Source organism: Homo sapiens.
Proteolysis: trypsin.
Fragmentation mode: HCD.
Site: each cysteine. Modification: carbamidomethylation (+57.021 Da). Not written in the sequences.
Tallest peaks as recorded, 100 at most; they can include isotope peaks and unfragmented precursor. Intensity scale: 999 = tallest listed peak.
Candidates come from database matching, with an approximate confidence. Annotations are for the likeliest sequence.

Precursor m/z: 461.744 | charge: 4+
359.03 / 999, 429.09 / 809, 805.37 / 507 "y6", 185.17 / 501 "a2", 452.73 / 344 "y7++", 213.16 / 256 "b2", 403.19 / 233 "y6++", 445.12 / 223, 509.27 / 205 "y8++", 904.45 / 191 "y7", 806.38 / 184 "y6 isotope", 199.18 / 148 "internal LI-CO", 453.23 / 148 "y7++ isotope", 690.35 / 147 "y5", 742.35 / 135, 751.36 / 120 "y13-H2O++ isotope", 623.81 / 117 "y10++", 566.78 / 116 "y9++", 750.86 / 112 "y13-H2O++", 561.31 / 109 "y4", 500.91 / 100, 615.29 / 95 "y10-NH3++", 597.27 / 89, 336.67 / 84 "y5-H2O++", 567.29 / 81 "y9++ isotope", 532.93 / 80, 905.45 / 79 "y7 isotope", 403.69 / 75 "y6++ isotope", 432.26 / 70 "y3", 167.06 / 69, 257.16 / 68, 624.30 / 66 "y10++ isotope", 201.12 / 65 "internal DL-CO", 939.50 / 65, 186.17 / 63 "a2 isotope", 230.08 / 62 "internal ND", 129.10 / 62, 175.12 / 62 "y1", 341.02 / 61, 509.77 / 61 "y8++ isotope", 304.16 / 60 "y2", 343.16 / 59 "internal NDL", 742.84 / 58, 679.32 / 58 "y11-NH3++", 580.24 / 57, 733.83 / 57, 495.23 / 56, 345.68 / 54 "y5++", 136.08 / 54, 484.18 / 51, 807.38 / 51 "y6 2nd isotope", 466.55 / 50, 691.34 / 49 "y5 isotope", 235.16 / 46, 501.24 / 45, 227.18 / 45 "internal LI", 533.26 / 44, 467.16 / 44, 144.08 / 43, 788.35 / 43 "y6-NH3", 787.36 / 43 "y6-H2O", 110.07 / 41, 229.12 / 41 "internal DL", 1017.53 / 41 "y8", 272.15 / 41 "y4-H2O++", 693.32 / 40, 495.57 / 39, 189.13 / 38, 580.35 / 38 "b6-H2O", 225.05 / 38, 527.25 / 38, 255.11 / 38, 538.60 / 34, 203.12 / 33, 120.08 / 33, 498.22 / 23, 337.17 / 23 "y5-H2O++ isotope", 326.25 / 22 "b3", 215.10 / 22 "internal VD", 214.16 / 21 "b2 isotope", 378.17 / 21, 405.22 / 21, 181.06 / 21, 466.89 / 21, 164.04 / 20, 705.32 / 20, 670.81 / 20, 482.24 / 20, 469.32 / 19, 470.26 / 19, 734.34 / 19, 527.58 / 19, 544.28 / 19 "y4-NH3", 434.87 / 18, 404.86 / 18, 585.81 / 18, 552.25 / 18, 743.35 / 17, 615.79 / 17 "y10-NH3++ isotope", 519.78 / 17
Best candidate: VLIGSQNDLVDEEKER (99%)
Elemental formula: C77H130N22O30
Theoretical neutral mass: 1842.9323 Da
Share of listed intensity explained: 55%
Bonds covered: 12 of 15
Source protein: Protein THEMIS (THEMIS, Q8N1K5)
Position in protein: 607-622
Measured neutral mass: 1842.947 Da